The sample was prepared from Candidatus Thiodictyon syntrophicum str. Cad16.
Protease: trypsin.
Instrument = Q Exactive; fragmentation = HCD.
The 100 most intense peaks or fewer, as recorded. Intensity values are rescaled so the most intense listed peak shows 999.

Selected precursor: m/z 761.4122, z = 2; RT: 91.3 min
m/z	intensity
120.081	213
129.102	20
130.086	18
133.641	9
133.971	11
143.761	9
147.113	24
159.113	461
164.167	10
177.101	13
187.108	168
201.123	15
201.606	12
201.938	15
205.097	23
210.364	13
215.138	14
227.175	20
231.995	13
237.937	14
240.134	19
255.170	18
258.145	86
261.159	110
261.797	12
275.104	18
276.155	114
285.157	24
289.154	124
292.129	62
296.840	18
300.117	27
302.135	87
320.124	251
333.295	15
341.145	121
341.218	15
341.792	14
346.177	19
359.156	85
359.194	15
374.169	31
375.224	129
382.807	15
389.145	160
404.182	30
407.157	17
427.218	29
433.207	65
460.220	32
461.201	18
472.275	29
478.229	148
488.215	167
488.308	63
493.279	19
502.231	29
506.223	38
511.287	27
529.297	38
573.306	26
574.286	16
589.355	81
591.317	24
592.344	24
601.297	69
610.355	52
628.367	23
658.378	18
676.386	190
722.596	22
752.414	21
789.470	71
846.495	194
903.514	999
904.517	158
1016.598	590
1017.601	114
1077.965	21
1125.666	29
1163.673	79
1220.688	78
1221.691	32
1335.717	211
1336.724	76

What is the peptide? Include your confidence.
SVDGFLGGLSTLVEK (99%)

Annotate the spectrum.
immonium F = 120.081 | y1-H2O+ = 129.102 | y1-NH3+ = 130.086 | y1+ = 147.113 | a2+ = 159.113 | GF-CO internal = 177.101 | b2+ = 187.108 | LS internal = 201.123 | GF internal = 205.097 | TL internal = 215.138 | y2-H2O+ = 258.145 | FL internal = 261.159 | y2+ = 276.155 | b3+ = 302.135 | DGF internal = 320.124 | b4-H2O+ = 341.145 | LGGL internal = 341.218 | b4+ = 359.156 | GLST internal = 359.194 | y3+ = 375.224 | DGFL internal = 433.207 | a5+ = 478.229 | b5-H2O+ = 488.215 | y4+ = 488.308 | b5+ = 506.223 | y5+ = 589.355 | b6-H2O+ = 601.297 | y6-H2O+ = 658.378 | y6+ = 676.386 | y7+ = 789.470 | y8+ = 846.495 | y9+ = 903.514 | y9+ 13C = 904.517 | y10+ = 1016.598 | y10+ 13C = 1017.601 | y11+ = 1163.673 | y12+ = 1220.688 | y12+ 13C = 1221.691 | y13+ = 1335.717 | y13+ 13C = 1336.724

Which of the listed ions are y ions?
y1, y2, y3, y4, y5, y6, y7, y8, y9, y10, y11, y12 and y13.

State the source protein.
Heat-shock protein (THSYN_11770, A0A2K8U7K3), residues 10 to 24.